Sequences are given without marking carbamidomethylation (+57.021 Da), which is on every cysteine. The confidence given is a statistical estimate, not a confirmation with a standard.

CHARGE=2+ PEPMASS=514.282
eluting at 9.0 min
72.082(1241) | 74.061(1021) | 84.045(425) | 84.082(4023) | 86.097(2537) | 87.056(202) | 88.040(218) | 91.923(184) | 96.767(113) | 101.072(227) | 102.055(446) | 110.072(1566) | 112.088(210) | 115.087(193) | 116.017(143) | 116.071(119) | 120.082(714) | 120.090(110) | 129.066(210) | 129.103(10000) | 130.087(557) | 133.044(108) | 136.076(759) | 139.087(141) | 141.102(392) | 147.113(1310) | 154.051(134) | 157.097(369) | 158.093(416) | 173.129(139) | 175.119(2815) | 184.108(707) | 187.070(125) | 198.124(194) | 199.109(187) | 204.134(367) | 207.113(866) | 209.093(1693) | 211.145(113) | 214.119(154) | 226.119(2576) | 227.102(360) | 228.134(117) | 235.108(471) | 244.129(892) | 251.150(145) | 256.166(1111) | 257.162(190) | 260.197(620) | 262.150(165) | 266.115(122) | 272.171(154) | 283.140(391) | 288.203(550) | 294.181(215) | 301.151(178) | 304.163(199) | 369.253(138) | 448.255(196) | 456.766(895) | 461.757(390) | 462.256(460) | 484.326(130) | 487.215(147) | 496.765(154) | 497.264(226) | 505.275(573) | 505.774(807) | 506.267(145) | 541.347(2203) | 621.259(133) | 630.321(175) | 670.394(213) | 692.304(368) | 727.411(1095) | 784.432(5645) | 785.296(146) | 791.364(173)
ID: DKGGEGPLVR
Probability correct: 0.99
Also possible: -
Formula: C43H74N14O15
Matched intensity: 49%
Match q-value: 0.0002
Protein's organism: Mus musculus
Precursor neutral mass: 1026.549 Da
Order not fixed by the main ion series: P7-V9
Peak assignments: 72.082 imm V; 84.045 imm E-H2O; 84.082 imm K-NH3; 86.097 imm L/I; 88.040 a1; 102.055 imm E; 112.088 imm R-NH3; 158.093 y1-NH3; 175.119 y1; 187.070 internal GE; 211.145 internal PL; 226.119 b2-H2O; 227.102 b2-NH3; 235.108 b5-H2O^2; 244.129 b2; 257.162 y2-NH3; 283.140 b3-H2O; 301.151 b3; 448.255 y9-NH3^2; 456.766 y9^2; 484.326 y4; 487.215 b5; 505.275 precursor-H2O^2; 541.347 y5; 670.394 y6; 727.411 y7; 784.432 y8

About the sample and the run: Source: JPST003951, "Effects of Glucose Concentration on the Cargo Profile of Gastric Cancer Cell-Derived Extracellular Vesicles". The sample comes from Mus musculus. Experimental condition: strain: GAN-KP gastric cancer cells; material: extracellular vesicles from conditioned medium. The digestion used trypsin. MS used: Q Exactive.